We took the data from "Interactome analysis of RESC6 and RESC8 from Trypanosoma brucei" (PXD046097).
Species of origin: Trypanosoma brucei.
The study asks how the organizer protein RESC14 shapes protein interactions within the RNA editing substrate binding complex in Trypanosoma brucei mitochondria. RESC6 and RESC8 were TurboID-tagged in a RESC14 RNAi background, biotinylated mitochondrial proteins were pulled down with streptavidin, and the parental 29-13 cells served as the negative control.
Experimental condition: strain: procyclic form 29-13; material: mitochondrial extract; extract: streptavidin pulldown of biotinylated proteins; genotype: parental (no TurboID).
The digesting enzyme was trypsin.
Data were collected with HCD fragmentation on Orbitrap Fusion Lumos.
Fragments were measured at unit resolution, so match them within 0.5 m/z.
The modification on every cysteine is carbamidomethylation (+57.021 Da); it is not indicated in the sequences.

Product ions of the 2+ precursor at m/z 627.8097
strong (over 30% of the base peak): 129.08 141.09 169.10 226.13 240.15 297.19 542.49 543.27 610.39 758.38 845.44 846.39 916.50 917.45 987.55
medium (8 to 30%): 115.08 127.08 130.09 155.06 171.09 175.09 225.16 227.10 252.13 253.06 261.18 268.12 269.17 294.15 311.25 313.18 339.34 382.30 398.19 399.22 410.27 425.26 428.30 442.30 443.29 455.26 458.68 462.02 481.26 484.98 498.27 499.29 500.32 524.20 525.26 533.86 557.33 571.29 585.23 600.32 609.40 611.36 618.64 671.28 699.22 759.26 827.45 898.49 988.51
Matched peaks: y2 at 261.18; y3 at 398.19; y4 at 455.26; y5 at 542.49; y6 at 671.28; y7 at 758.38; y8 at 845.44; y9 at 916.50; y10 at 987.55; y12++ at 571.29; b2 at 171.09; b3 at 268.12; b4 at 339.34; b5 at 410.27; y1-H2O at 129.08; y5-NH3 at 525.26; y8-H2O at 827.45; y9-H2O at 898.49; a3 at 240.15; a4 at 311.25; a5 at 382.30; y7 M+1 at 759.26; y8 M+1 at 846.39; y9 M+1 at 917.45; y10 M+1 at 988.51
Likeliest peptide: LGPAASSESGHNK, 99%
Mods: none; Calculated monoisotopic mass: 1253.6000 Da; Mass error: +3.8 ppm; Share of listed intensity explained: 52%; Backbone bonds with an ion: 11 of 12; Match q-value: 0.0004; Source protein: C-CAP/cofactor C-like domain-containing protein (Tb10.61.2870, Q388J8); Taxon: Trypanosoma brucei; Neutral mass: 1253.605 Da; Stretches of unproven order: N12-K13